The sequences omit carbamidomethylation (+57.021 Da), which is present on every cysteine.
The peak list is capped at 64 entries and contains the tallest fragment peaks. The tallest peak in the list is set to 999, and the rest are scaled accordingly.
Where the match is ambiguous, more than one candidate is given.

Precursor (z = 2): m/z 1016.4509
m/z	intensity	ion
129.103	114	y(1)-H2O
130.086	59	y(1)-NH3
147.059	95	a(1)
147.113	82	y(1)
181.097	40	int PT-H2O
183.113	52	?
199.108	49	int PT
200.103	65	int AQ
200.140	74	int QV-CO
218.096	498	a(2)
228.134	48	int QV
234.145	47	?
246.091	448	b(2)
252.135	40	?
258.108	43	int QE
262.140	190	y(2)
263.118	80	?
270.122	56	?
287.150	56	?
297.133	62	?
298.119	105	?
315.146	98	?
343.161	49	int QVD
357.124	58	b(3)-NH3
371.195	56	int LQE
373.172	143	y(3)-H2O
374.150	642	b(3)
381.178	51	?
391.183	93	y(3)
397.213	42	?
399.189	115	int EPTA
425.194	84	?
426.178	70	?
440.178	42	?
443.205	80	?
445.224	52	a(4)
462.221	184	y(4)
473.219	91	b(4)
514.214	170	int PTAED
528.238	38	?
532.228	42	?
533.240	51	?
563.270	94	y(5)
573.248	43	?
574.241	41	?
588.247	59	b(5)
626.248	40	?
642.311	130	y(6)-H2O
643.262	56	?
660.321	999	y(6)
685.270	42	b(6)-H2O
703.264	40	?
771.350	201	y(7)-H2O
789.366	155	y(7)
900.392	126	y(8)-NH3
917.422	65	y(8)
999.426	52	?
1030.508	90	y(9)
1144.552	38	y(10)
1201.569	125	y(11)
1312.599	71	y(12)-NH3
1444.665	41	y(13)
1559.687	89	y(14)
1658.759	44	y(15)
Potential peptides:
* (carb)-MAQVDDQGNLQEPTAEDK: probable
Mods: carbamylation on the N-terminus
Calculated mass: 2030.8851 Da
Intensity explained: 81%
Bonds covered: 15 of 17
Neutral mass: 2030.887 Da
Order not fixed by the main ion series: M1-A2, D6-Q7

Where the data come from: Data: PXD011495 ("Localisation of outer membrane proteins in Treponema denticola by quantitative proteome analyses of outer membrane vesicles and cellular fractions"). The sample was prepared from Treponema denticola ATCC 35405. Recorded for this sample: strain: ATCC 35405. Proteolysis: trypsin. Which instrument and fragmentation? Q Exactive and HCD.